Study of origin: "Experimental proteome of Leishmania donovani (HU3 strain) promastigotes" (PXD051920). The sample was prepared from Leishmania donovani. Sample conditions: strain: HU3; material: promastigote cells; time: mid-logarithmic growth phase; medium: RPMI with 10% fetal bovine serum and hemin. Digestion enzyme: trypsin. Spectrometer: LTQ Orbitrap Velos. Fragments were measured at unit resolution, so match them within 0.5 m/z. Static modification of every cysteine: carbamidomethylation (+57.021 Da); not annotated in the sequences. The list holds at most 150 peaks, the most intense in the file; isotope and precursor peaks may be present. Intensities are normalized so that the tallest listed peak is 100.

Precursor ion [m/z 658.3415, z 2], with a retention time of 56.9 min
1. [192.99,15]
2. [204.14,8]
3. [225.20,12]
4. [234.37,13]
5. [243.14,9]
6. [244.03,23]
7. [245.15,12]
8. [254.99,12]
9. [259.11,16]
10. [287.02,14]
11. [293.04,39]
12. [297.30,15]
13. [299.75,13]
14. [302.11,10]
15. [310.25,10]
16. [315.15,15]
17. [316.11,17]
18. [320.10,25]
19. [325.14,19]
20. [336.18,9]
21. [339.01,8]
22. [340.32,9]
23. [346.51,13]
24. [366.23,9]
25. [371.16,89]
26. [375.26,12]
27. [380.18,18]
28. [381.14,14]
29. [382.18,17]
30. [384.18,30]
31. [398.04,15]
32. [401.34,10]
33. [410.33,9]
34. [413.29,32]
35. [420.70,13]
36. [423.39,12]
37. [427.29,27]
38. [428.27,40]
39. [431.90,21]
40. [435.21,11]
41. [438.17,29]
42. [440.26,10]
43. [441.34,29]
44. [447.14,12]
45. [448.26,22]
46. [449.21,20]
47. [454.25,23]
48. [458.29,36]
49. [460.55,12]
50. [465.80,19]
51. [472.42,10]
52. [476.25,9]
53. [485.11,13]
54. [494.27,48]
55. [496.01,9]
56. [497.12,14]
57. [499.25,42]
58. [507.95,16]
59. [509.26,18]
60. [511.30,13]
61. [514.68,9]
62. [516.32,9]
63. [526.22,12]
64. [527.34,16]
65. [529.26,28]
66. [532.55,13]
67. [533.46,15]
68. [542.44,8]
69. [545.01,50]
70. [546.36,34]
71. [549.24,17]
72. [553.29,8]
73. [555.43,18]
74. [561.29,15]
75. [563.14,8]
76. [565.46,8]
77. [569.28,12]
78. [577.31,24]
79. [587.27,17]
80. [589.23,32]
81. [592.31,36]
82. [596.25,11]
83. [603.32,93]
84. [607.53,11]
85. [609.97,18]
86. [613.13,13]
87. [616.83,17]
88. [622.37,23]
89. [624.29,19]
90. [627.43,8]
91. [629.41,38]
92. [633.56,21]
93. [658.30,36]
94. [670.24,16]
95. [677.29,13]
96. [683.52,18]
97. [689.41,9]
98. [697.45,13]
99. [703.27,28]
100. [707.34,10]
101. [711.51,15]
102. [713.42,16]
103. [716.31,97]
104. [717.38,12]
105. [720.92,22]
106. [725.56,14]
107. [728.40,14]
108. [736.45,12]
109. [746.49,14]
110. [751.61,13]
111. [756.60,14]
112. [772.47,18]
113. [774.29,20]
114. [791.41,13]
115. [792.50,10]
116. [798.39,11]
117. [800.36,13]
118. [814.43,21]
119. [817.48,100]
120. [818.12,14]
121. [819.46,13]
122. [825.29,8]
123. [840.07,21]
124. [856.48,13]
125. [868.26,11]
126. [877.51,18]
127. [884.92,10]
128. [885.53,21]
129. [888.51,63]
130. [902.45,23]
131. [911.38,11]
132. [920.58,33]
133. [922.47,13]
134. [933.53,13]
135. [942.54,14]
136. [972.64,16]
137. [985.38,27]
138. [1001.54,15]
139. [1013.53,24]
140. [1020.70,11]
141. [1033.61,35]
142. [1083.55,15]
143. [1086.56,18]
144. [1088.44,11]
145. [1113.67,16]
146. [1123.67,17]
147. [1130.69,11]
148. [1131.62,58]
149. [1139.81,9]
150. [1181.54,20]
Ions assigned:
- y7, 817.48
- y6, 716.31
- y5, 603.32
- y8, 888.51
- y10, 1131.62
- b5, 499.25
- b4, 428.27
- y3-NH3, 458.29
- y4, 546.36
- y4-NH3, 529.26
- b7, 713.42
- y6 M+1, 717.38
- b4-H2O, 410.33
Proposed peptide: IAQDATLGAYHR [0.90]
Formula: C57H90N18O18 | Error: +0.3 ppm | Bond coverage: 6 of 11 | Observed mass: 1314.668 Da